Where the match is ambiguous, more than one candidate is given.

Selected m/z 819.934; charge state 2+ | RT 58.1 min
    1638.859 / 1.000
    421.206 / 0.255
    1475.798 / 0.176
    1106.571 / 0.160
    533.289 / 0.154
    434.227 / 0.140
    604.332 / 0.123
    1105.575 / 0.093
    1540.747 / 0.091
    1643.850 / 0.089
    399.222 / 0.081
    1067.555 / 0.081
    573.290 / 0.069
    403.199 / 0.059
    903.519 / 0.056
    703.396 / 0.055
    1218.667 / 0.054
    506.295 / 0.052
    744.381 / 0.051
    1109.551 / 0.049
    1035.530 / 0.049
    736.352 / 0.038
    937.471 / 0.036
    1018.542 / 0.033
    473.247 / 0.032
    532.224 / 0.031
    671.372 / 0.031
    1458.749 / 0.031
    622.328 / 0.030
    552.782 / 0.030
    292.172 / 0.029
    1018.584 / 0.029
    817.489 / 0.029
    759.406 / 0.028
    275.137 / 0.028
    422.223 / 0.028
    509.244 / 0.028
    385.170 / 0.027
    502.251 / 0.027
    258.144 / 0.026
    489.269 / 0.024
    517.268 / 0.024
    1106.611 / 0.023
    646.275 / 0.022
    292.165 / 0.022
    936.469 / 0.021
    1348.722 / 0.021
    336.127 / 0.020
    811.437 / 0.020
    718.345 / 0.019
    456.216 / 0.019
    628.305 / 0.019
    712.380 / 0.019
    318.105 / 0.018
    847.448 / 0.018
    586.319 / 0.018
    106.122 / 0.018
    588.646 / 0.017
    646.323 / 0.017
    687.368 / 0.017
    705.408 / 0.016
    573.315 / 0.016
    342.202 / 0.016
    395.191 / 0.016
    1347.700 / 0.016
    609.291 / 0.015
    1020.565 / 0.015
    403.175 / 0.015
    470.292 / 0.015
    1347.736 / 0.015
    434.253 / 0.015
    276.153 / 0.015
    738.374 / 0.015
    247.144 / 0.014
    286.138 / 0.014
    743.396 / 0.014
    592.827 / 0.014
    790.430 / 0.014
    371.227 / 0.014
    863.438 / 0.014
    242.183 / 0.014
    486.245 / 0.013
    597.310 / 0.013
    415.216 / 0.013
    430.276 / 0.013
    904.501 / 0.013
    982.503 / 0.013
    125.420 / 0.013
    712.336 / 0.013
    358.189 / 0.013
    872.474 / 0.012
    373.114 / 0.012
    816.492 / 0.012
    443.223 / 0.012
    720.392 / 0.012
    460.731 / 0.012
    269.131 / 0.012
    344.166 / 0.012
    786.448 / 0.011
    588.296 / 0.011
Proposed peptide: YKEISDSLVAVSAEK (0.99)
PTMs: none | Chemical formula: C72H119N17O26 | Explained intensity: 61% | Bonds covered: 12 of 14 | Observed mass: 1637.853 Da
Explained peaks:
276.15	y2
434.23	y4
533.29	y5
604.33	y6
703.40	y7
816.49	y8
903.52	y9
1018.54	y10
1105.58	y11
1218.67	y12
1347.70	y13
1475.80	y14
292.17	b2
421.21	b3
736.35	b6
936.47	b8
1035.53	b9
1106.57	b10
258.14	y2-H2O
586.32	y6-H2O
1458.75	y14-NH3
275.14	b2-NH3
403.20	b3-H2O
517.27	b4-NH3
718.35	b6-H2O
738.37	b14-NH3++
1638.86	parent
371.23	internal-KEI
415.22	internal-DSLV

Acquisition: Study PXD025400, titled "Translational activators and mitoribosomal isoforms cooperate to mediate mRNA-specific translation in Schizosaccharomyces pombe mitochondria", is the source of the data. Sample origin: Schizosaccharomyces pombe 927. Recorded for this sample: material: mitochondria; extract: anti-cMyc immunoprecipitate. Enzyme: trypsin. Instrument: timsTOF Pro.